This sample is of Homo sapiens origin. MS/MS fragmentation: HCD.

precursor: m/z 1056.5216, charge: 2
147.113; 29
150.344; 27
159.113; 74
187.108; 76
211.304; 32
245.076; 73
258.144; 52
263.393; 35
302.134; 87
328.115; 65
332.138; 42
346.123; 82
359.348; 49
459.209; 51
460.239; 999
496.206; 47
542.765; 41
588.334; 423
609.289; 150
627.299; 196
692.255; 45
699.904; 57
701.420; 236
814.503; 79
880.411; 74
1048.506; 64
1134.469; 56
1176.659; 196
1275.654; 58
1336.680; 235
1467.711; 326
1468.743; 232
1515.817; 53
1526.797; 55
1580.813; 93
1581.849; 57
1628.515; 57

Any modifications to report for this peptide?
Yes, this peptide carries carbamidomethylation on C8.

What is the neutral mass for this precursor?
It is 2111.029 Da, since (m/z − 1.00728) × 2 gives that value.

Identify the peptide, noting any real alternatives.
{"SVDETLMC(+57.02)SFQILKPSEK": "99%"}

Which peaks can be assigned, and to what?
147.113: y1, 460.239: y4, 588.334: y5, 701.420: y6, 814.503: y7, 1176.659: y10, 1336.680: y11, 1580.813: y13, 187.108: b2, 302.134: b3, 258.144: y2-H2O, 627.299: b6-H2O, 159.113: a2, 245.076: DE internal, 328.115: DET-H2O internal, 346.123: DET internal, 459.209: DETL internal

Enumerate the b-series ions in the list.
b2 and b3.

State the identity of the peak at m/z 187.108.
The peak at m/z 187.108 belongs to b2, i.e. the first 2 residues (SV), charge 1+.